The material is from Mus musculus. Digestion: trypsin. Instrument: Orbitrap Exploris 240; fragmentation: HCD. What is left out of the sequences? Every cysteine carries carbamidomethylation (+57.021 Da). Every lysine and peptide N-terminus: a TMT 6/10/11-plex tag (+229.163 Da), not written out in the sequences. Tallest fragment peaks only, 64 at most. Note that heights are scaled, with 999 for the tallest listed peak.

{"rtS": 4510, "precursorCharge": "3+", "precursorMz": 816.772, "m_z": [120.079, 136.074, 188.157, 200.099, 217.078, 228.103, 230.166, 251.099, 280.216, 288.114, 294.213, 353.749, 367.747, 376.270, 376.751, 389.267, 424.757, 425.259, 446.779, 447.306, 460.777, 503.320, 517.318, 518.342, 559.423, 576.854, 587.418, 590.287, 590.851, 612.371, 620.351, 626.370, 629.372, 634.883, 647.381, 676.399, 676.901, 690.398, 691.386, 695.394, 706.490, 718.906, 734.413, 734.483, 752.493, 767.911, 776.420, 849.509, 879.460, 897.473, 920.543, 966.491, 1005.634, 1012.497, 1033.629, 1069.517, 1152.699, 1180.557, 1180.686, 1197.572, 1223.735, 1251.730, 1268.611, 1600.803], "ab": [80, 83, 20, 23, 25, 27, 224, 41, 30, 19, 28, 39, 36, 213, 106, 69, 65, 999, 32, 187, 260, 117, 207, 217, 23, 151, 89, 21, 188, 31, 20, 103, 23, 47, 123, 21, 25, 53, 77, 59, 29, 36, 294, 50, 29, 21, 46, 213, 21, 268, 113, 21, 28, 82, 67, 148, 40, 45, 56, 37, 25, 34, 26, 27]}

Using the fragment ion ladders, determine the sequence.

The 3+ precursor ion, m/z 816.772, has neutral mass 2447.294 Da.

y series | from C-terminus | start H2O + H+ (19.018):
y1 376.270: +357.252 = K(+229.16)
y2 447.306: +71.036 = A
y3 518.342: +71.036 = A
y4 647.381: +129.039 = E
y5 734.413: +87.032 = S
y6 897.473: +163.060 = Y
y7 1012.497: +115.024 = maybe D
y8 1069.517: +57.020 = G
y9 1197.572: +128.055 = Q
y10 1268.611: +71.039 = A
Whole peptide (MH+) minus the last y ion: 1179.69 = residues not identified by this step

The b ladder begins at 1.007 (a proton) and is read from the N-terminus:
b1 587.418: +586.411 = K(+229.16) with the terminal +229.16
b2 734.483: +147.065 = F
b3 849.509: +115.026 = maybe D
b4 920.543: +71.034 = A
b5 1033.629: +113.086 = L/I
b6 1180.686: +147.057 = F
b7 1251.730: +71.044 = A

These steps get as far as KF[gap 115.026]ALFAQG[gap 115.024]YSEAAK, leaving the gaps open. I and L are not distinguished.

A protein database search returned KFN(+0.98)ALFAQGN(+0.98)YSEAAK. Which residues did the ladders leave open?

115.026 = N(+0.98) (calculated 115.027)
115.024 = N(+0.98) (calculated 115.027)
Total: 2447.331 Da calculated, 2447.294 Da from the precursor.

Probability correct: 99%
Fragment ions:
m/z 376.270: y1+
m/z 447.306: y2+
m/z 518.342: y3+
m/z 647.381: y4+
m/z 734.413: y5+
m/z 897.473: y6+
m/z 1012.497: y7+
m/z 1069.517: y8+
m/z 1197.572: y9+
m/z 1268.611: y10+
m/z 587.418: b1+
m/z 294.213: b1++
m/z 734.483: b2+
m/z 367.747: b2++
m/z 849.509: b3+
m/z 425.259: b3++
m/z 920.543: b4+
m/z 460.777: b4++
m/z 1033.629: b5+
m/z 517.318: b5++
m/z 1180.686: b6+
m/z 590.851: b6++
m/z 1251.730: b7+
m/z 626.370: b7++
m/z 690.398: b8++
m/z 718.906: b9++
m/z 776.420: b10++
m/z 629.372: y4-H2O+
m/z 879.460: y6-H2O+
m/z 1180.557: y9-NH3+
m/z 590.287: y9-H2O++
m/z 767.911: b10-NH3++
m/z 559.423: a1+
m/z 706.490: a2+
m/z 1005.634: a5+
m/z 1152.699: a6+
m/z 1223.735: a7+
m/z 200.099: internal-AQ
m/z 217.078: internal-SE
m/z 251.099: internal-YS
m/z 288.114: internal-SEA
m/z 120.079: imm. F
m/z 136.074: imm. Y
m/z 230.166: whole tag